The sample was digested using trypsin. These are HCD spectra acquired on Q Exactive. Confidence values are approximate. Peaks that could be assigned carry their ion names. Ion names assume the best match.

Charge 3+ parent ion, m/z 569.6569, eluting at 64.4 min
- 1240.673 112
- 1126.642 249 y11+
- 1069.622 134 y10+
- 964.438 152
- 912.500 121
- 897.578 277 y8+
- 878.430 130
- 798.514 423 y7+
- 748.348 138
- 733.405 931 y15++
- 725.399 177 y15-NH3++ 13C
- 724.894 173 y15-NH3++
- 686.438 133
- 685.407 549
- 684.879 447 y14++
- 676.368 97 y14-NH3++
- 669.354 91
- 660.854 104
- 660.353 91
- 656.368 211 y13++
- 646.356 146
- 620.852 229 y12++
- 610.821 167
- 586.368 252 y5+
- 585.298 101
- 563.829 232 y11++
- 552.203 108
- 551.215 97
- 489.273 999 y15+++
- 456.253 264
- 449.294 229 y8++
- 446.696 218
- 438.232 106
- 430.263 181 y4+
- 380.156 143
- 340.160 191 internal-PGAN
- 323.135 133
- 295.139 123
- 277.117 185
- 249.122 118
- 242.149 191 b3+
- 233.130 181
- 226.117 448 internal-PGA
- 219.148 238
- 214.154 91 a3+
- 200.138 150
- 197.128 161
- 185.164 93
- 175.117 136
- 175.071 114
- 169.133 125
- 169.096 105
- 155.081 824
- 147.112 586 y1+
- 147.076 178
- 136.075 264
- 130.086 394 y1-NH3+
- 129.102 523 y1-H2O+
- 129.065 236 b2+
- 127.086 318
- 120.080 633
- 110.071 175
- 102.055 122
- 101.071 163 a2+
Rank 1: GAIPGANGGDVLVRPSVK
Certainty: 50%
Alternatives: GAIPGANGGDVIVRPSVK - 50%
The sequence fits with Ile and with Leu.